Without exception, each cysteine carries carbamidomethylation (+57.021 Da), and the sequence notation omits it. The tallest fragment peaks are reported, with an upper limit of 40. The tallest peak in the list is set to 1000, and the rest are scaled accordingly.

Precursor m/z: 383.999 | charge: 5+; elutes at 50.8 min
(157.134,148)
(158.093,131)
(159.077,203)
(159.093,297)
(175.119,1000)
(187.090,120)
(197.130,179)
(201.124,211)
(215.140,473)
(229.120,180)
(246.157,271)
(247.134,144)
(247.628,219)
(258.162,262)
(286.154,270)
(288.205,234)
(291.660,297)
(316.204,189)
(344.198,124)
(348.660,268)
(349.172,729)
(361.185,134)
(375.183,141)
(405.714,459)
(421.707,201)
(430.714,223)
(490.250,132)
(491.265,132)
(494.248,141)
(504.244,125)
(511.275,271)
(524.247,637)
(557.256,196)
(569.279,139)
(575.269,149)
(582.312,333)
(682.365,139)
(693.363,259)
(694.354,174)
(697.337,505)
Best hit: VWAGHHATFVLDAQHAR
Conf.: 99%
Modified residues: none
Theoretical neutral mass: 1914.9601 Da
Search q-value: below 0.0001
Residues the ladder does not order: V1-W2, A3-T8, Q14-H15
Interpreted peaks: y1+ = 175.12; y6++ = 349.17; y6+ = 697.34; y7++ = 405.71; y5+ = 582.31; y5++ = 291.66; immonium W = 159.09; y2+ = 246.16; y4+ = 511.28; b2+ = 286.15; a2+ = 258.16; b8++ = 430.71; y4-NH3++ = 247.63; int LD-CO = 201.12; b8-H2O++ = 421.71; int LD = 229.12; b13-H2O++ = 694.35; y4-NH3+ = 494.25; y1-NH3+ = 158.09; b9++ = 504.24

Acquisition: The sample analysed here came from Bombyx mori. Conditions of this sample: material: whole animal; time: pupa, day 3 post-pupation; stage: pupa. Digestion of the proteins employed trypsin. Note that the data were acquired on Orbitrap Exploris 480 with HCD fragmentation.